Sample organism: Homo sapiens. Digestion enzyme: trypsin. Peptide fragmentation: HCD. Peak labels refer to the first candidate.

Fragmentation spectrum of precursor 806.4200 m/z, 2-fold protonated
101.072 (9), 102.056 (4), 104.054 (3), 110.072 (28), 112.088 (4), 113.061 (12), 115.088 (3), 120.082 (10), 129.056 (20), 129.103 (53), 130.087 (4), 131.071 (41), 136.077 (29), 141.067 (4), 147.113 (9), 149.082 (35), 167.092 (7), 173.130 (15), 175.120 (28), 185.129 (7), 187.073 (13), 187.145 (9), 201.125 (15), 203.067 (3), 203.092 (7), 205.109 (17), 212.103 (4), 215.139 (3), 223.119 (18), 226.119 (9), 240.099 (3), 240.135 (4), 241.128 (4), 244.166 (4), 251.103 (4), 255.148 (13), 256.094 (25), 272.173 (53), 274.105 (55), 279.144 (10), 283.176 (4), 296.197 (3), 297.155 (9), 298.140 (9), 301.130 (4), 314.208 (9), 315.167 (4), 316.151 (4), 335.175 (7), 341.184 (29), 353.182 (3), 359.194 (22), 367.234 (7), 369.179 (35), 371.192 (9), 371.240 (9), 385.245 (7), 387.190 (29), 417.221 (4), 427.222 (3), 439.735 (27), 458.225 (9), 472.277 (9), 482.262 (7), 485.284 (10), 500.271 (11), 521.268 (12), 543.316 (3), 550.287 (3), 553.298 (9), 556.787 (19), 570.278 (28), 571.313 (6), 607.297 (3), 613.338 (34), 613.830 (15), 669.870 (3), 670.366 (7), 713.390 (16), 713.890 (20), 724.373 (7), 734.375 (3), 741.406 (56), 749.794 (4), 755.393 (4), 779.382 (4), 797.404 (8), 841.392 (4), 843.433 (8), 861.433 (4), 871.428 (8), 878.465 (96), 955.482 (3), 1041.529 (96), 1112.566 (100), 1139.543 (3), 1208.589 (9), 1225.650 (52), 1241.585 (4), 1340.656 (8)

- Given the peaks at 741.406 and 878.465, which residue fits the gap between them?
  The difference is 137.059, which corresponds to histidine (H), residue mass 137.059.

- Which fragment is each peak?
  175.120 y(1) +R, 272.173 y(2) +P, 371.240 y(3) +V, 485.284 y(4) +N, 741.406 y(6) +QQ, 878.465 y(7) +H, 439.735 y(7)++, 1041.529 y(8) +Y, 521.268 y(8)++, 1112.566 y(9) +A, 556.787 y(9)++, 1225.650 y(10) +L, 669.870 y(11)++ +I, 713.390 y(12)++ +S, 187.073 b(2) +AD, 274.105 b(3) +S, 387.190 b(4) +I, 500.271 b(5) +L, 571.313 b(6) +A, 734.375 b(7) +Y, 871.428 b(8) +H, 1340.656 b(12), 255.148 y(2)-NH3, 724.373 y(6)-NH3, 861.433 y(7)-NH3, 256.094 b(3)-H2O, 369.179 b(4)-H2O, 482.262 b(5)-H2O, 553.298 b(6)-H2O, 359.194 a(4), 472.277 a(5), 543.316 a(6), 173.130 internal SI-CO, 185.129 internal LA, 201.125 internal SI, 203.067 internal DS, 296.197 internal SIL-H2O, 298.140 internal DSI-H2O, 301.130 internal YH, 314.208 internal SIL, 316.151 internal DSI, 385.245 internal SILA, 101.072 immonium Q, 110.072 immonium H, 112.088 immonium R-NH3, 136.077 immonium Y, 713.890 y(12)++ iso1

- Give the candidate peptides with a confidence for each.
  ADSILAYHQQNVPR
Chance of being right: 99%

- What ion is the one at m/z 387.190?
  Assignment for m/z 387.190: b(4), i.e. the first 4 residues (ADSI), charge 1+.

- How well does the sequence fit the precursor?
  The error is +5.5 ppm relative to the theoretical m/z of 806.4155.

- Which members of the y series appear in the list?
  y1, y2, y3, y4, y6, y7, y8, y9, y10, y11 and y12.

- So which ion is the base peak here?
  m/z 1112.566 is y(9): the last 9 residues (AYHQQNVPR), charge 1+.